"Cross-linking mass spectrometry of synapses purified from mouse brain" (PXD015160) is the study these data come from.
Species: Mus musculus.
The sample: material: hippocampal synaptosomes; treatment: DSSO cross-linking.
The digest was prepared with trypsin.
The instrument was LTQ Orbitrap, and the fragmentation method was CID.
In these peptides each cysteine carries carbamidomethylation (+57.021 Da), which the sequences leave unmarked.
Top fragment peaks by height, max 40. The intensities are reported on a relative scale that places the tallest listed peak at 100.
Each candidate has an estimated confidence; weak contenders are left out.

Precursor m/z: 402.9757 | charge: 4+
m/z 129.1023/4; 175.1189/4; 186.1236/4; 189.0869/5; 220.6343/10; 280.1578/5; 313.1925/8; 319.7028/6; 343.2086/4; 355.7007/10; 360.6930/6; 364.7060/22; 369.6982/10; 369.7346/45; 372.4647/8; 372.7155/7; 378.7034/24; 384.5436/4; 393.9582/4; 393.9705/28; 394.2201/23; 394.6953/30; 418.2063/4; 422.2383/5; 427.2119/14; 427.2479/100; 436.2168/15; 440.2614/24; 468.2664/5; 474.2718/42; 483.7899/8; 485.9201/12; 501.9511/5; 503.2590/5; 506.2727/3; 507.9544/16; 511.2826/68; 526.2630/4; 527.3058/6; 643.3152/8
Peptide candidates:
- STRPNSLDIGKPPAR	0.99
Modified residues: none
Monoisotopic mass: 1607.8744 Da
Precursor mass error: -0.4 ppm
From protein: DENN domain containing 4A (Dennd4a, E9Q8V6)
Neutral mass: 1607.874 Da
Peak assignments: y1 (175.1189), int GK (186.1236), b2 (189.0869), y4^2 (220.6343), y6^2 (313.1925), y3 (343.2086), b7-18^2 (369.6982), y7^2 (369.7346), b7^2 (378.7034), y12^3 (422.2383), b8-18^2 (427.2119), y8^2 (427.2479), b8^2 (436.2168), y4 (440.2614), y13^3 (474.2718), y9^2 (483.7899), y14^3 (507.9544), y10^2 (527.3058), b6 (643.3152)